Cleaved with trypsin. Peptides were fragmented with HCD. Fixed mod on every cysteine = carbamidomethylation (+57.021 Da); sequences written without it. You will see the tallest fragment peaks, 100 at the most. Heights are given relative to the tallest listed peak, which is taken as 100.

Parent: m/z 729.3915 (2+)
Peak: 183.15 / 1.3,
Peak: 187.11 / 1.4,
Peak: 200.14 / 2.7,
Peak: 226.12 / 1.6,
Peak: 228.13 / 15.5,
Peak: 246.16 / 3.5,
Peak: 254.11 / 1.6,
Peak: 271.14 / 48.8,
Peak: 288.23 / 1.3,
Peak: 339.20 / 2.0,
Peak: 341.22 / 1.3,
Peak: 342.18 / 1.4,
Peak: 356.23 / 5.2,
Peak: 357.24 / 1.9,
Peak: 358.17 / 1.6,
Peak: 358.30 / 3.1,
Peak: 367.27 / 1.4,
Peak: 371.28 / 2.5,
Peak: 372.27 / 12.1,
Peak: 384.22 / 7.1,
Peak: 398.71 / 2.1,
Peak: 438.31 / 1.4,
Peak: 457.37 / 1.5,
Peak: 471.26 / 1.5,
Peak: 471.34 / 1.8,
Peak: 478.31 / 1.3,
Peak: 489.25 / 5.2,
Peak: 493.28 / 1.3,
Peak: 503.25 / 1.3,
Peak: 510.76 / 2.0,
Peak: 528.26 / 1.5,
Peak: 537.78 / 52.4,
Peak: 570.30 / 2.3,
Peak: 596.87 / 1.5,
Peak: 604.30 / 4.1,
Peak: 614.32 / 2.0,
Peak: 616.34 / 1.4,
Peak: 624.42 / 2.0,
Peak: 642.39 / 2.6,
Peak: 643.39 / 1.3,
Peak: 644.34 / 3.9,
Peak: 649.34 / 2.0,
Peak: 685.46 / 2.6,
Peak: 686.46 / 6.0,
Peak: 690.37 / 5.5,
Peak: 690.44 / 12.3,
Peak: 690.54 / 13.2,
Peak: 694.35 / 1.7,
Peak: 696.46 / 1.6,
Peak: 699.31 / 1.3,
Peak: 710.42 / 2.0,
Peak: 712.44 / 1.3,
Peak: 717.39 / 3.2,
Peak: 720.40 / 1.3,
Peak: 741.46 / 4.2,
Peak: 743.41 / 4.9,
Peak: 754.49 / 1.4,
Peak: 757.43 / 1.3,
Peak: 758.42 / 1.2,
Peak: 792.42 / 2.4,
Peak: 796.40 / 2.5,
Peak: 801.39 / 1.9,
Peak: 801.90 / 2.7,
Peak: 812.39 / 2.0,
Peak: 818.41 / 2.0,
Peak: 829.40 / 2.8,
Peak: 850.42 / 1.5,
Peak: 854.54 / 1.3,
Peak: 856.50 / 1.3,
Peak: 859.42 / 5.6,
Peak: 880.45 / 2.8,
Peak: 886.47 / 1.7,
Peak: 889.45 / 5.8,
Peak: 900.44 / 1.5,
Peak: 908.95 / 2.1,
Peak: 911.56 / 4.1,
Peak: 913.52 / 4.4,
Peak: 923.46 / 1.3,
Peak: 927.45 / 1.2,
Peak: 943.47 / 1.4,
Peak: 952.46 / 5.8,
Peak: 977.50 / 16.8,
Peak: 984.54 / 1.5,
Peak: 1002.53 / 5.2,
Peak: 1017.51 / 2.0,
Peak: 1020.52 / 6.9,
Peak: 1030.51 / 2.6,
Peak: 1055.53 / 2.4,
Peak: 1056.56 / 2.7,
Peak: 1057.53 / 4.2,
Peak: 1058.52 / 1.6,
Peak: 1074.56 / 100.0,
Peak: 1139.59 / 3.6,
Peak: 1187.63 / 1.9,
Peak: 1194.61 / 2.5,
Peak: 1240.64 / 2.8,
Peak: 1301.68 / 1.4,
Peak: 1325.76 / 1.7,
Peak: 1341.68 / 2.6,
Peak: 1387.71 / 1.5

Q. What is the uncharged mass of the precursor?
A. 1456.768 Da, the result of (m/z minus 1.00728) times 2.

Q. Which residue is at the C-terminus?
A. R, that is, arginine.

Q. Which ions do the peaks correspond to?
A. 1074.56 = y9+; 537.78 = y9++; 271.14 = b2+; 977.50 = y8+; 228.13 = NL internal; 384.22 = b3+; 489.25 = y8++; 356.23 = a3+; 1057.53 = y9-NH3+; 604.30 = y5+; 246.16 = y2+; 717.39 = y6+; 880.45 = y7+; 200.14 = NL-CO internal; 1194.61 = b10-H2O+; 1187.63 = y10+; 254.11 = b2-NH3+; 358.17 = y3-NH3+; 471.26 = LPPY internal; 1301.68 = y11+; 503.25 = y4+

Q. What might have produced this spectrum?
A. [+43.0058]-LNLPPYLTQEAR
Confidence: very high, 99%

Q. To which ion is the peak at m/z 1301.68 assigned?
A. m/z 1301.68 = y11+; the last 11 residues (NLPPYLTQEAR), charge 1+.

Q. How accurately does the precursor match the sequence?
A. theoretical_mz=729.3910; error=+0.7 ppm.

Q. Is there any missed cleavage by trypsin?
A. Zero missed sites.

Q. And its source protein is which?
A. Ribosomal protein S6 kinase beta-1 (RPS6KB1, P23443), residues 310 to 321.